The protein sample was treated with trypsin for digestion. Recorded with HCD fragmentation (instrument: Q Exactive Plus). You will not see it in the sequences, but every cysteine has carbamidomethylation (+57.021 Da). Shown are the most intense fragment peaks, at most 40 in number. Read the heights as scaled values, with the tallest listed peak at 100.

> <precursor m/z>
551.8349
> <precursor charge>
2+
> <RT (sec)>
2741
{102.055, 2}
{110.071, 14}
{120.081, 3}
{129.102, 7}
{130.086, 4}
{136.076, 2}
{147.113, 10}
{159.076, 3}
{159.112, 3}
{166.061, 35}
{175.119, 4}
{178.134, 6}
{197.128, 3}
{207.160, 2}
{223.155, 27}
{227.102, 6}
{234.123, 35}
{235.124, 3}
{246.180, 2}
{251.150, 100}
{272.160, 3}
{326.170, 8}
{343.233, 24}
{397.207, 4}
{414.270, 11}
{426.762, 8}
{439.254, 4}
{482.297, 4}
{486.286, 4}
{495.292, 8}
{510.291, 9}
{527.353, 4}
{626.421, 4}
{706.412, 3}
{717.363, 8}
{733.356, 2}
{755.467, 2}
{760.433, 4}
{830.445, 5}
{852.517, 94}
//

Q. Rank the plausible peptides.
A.
1) LHPEVIAPVK | firm

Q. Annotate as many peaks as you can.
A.
- imm. E, 102.055
- imm. H, 110.071
- y(1)-H2O, 129.102
- y(1)-NH3, 130.086
- y(1), 147.113
- internal PV, 197.128
- a(2), 223.155
- internal PE, 227.102
- y(2), 246.180
- b(2), 251.150
- internal PEV, 326.170
- y(3), 343.233
- y(4), 414.270
- y(8)^2, 426.762
- internal PEVI, 439.254
- y(9)-H2O^2, 486.286
- y(9)^2, 495.292
- internal PEVIA, 510.291
- y(5), 527.353
- y(6), 626.421
- y(7), 755.467
- b(7), 760.433
- y(8), 852.517

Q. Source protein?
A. Large ribosomal subunit protein bL9c (AXG93_620s1260, A0A176VQT9), residues 191 to 200.

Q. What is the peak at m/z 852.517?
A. What appears at m/z 852.517 is y(8), namely the last 8 residues (PEVIAPVK), charge 1+.